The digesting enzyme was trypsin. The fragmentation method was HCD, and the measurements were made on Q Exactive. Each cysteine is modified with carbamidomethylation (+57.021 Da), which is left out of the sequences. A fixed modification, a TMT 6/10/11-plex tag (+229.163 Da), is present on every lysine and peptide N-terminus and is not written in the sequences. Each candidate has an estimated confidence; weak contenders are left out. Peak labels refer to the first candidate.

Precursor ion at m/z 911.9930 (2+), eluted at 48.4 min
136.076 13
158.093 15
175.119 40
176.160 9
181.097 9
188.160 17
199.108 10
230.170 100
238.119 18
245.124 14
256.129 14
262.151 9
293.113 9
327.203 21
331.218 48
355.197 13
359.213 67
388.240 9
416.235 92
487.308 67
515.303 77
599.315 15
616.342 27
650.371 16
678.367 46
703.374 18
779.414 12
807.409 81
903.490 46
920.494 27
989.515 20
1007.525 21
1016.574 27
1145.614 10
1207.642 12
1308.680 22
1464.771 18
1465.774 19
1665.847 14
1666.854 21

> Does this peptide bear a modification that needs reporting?
Nope.

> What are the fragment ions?
y1 +R at 175.119, y2 +S at 262.151, y6 at 616.342, y7 +S at 703.374, y9 +SL at 903.490, y10 +I at 1016.574, y11 +E at 1145.614, y12 +Y at 1308.680, y14 +GV at 1464.771, b1 +E at 359.213, b2 +G at 416.235, b3 +V at 515.303, b4 +Y at 678.367, b5 +E at 807.409, b6 +I at 920.494, b7 +S at 1007.525, b9 +LS at 1207.642, y1-NH3 at 158.093, y2-NH3 at 245.124, y6-NH3 at 599.315, b7-H2O at 989.515, a1 at 331.218, a2 at 388.240, a3 at 487.308, a4 at 650.371, a5 at 779.414, internal-PT-H2O at 181.097, internal-PT at 199.108, internal-PTG-H2O at 238.119, internal-PTG at 256.129, internal-YE at 293.113, internal-PTGV at 355.197, Imm-Y at 136.076, whole tag at 230.170, y14 13C at 1465.774

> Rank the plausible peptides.
EGVYEISLSPTGVSR
ID confidence: high
Lower-ranked matches: none

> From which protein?
Alpha-ketoglutarate-dependent dioxygenase alkB homolog 3 (Alkbh3, Q8K1E6), residues 75 to 89.

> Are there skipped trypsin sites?
There are none.

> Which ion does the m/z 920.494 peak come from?
The signal at m/z 920.494 is annotated b6: the first 6 residues (EGVYEI), charge 1+.

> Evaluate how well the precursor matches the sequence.
theoretical_mz=911.9910; error=+2.1 ppm.